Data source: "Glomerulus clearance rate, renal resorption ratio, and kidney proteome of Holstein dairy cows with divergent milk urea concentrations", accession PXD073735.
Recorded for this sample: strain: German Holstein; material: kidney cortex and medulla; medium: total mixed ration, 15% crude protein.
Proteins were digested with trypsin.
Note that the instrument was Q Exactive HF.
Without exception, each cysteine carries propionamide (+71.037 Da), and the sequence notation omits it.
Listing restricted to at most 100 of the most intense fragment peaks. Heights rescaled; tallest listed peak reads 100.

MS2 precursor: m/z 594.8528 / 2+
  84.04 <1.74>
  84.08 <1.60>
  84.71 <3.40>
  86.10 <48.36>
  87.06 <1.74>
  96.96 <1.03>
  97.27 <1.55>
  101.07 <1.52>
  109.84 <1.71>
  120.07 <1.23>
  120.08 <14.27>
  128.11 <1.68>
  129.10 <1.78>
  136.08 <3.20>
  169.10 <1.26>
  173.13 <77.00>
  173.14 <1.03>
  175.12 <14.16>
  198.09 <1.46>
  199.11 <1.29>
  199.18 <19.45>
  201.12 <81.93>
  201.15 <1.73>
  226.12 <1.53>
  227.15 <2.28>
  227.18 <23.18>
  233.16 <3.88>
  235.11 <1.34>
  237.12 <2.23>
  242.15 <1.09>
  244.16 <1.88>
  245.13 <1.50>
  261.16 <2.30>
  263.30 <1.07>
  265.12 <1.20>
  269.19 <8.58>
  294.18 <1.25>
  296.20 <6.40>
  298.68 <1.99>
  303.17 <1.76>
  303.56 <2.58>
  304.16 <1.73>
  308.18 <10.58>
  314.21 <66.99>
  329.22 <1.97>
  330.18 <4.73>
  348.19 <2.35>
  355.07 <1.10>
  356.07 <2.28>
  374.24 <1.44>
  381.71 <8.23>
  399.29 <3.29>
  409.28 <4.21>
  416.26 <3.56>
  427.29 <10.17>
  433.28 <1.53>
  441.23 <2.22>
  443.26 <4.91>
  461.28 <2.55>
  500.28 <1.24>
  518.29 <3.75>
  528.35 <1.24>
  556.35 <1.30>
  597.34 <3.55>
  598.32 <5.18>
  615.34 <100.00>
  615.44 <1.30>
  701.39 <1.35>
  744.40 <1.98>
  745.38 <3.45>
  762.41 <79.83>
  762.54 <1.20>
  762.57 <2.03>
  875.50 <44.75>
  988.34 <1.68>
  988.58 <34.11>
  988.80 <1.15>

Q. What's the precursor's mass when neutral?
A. Applying (m/z − 1.00728) × 2 yields 1187.691 Da.

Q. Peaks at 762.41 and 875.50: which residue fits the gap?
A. Observed 113.09, residue mass 113.08, matched to leucine or isoleucine (L/I).

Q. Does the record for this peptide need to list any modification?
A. The answer is no.

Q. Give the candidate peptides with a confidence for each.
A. SILLFPTIER
Est. probability: 0.99

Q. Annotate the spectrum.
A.
- immonium E-H2O, 84.04
- immonium L/I, 86.10
- immonium F, 120.08
- a2, 173.13
- y1, 175.12
- int. PT, 199.11
- int. IL-CO, 199.18
- b2, 201.12
- int. IL, 227.18
- int. LF-CO, 233.16
- int. FP, 245.13
- int. LF, 261.16
- b3-H2O, 296.20
- y2, 304.16
- y5^2, 308.18
- b3, 314.21
- int. LLF, 374.24
- y6^2, 381.71
- a4, 399.29
- b4-H2O, 409.28
- b4, 427.29
- int. PTIE, 441.23
- y4-H2O, 500.28
- y4, 518.29
- b5-H2O, 556.35
- y5-H2O, 597.34
- y5-NH3, 598.32
- y5, 615.34
- y6-H2O, 744.40
- y6-NH3, 745.38
- y6, 762.41
- y7, 875.50
- y8, 988.58

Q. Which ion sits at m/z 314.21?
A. Peak m/z 314.21 -> b3: the first 3 residues (SIL), charge 1+.

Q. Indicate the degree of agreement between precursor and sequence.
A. The error is -0.3 ppm, given a calculated m/z of 594.8530.

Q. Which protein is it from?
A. Lipid droplet-associated hydrolase (LDAH, A0AAA9SI10), residues 199 to 208.

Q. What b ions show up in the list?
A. b2, b3 and b4.